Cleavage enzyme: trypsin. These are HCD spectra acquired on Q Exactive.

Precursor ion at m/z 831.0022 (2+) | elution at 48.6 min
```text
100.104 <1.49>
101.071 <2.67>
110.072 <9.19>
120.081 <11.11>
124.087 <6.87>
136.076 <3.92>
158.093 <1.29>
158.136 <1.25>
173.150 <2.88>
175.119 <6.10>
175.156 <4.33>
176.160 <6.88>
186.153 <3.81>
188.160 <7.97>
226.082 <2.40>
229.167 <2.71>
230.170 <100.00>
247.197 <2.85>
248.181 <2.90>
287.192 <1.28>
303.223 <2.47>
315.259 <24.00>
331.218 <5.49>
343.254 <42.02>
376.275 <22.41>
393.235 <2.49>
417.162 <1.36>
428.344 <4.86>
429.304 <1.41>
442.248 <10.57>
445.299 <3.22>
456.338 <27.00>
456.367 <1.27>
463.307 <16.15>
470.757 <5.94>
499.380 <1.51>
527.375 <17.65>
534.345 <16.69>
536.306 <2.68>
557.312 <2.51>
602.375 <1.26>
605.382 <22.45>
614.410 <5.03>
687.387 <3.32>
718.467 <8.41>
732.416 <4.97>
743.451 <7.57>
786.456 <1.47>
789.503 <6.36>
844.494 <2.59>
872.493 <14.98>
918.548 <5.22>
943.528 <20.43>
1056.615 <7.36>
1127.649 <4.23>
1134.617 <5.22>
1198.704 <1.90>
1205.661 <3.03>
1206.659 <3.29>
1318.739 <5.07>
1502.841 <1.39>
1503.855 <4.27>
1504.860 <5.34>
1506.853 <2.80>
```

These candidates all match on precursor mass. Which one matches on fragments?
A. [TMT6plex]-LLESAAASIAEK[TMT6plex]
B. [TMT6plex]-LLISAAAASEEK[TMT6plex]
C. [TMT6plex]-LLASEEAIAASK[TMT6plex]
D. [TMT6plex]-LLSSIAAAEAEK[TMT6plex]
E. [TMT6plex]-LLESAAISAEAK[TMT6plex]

C
b and y ions matched in the spectrum: 7 for A, 5 for B, 19 for C, 5 for D and 7 for E.

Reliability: 0.90
Fragment assignments:
376.275	y1
463.307	y2
534.345	y3
605.382	y4
718.467	y5
789.503	y6
918.548	y7
1134.617	y9
1205.661	y10
1318.739	y11
343.254	b1
456.338	b2
527.375	b3
614.410	b4
743.451	b5
872.493	b6
943.528	b7
1056.615	b8
1127.649	b9
445.299	y2-H2O
315.259	a1
428.344	a2
499.380	a3
844.494	a6
417.162	int. ASEE
230.170	whole tag
1206.659	y10 isotope